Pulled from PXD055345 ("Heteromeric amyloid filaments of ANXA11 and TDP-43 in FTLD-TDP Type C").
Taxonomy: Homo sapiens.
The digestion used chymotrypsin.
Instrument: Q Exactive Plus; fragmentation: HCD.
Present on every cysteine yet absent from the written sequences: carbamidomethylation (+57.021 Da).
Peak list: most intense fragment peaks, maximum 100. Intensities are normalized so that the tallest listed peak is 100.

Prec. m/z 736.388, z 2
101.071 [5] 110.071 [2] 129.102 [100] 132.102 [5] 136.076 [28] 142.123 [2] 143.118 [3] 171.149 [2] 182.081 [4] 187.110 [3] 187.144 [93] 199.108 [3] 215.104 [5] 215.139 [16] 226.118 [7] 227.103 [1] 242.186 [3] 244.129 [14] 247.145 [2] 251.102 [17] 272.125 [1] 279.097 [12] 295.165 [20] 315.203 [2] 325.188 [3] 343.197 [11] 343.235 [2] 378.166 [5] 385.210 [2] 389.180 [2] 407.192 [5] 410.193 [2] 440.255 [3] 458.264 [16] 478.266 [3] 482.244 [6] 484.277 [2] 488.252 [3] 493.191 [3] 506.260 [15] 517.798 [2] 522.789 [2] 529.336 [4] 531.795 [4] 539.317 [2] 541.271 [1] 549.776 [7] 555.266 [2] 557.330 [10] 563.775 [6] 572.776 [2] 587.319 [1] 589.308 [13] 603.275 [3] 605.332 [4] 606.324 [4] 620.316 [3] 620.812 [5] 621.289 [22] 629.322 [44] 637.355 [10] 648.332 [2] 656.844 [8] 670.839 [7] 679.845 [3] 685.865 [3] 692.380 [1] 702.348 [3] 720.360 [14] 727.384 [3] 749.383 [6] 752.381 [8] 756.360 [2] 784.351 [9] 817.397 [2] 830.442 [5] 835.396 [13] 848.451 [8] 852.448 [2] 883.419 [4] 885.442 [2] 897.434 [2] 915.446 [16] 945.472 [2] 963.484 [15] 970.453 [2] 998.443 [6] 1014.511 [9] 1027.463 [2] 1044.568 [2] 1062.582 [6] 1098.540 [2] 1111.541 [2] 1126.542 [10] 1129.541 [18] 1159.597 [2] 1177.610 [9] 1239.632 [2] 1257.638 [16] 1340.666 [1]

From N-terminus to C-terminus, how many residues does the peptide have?
Residue count: 12.

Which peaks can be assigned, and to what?
132.102	y1 +L
295.165	y2 +Y
410.193	y3 +D
637.355	y5 +KV
752.381	y6 +D
915.446	y7 +Y
1014.511	y8 +V
1129.541	y9 +D
1257.638	y10 +K
629.322	y10(2+)
685.865	y11(2+) +I
215.139	b2 +TI
343.235	b3 +K
458.264	b4 +D
557.330	b5 +V
1062.582	b9
531.795	b9(2+)
1177.610	b10 +D
589.308	b10(2+)
1340.666	b11 +Y
670.839	b11(2+)
897.434	y7-H2O
1239.632	y10-H2O
620.316	y10-H2O(2+)
620.812	y10-NH3(2+)
440.255	b4-H2O
539.317	b5-H2O
1044.568	b9-H2O
522.789	b9-H2O(2+)
1159.597	b10-H2O
187.144	a2
529.336	a5
727.384	parent-H2O(2+)
187.110	DV-CO internal
215.104	DV internal
242.186	IK internal
244.129	KD internal
251.102	YD-CO internal
279.097	YD internal
343.197	KDV internal
378.166	DVY internal
407.192	YDK internal
493.191	DVYD internal
506.260	KDVY internal
136.076	Y immonium

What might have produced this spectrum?
TIKDVYDKVDYL
How sure: 99%

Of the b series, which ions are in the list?
b2, b3, b4, b5, b9, b10 and b11.

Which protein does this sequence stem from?
Flotillin-2 (FLOT2, Q14254), residues 153 to 164.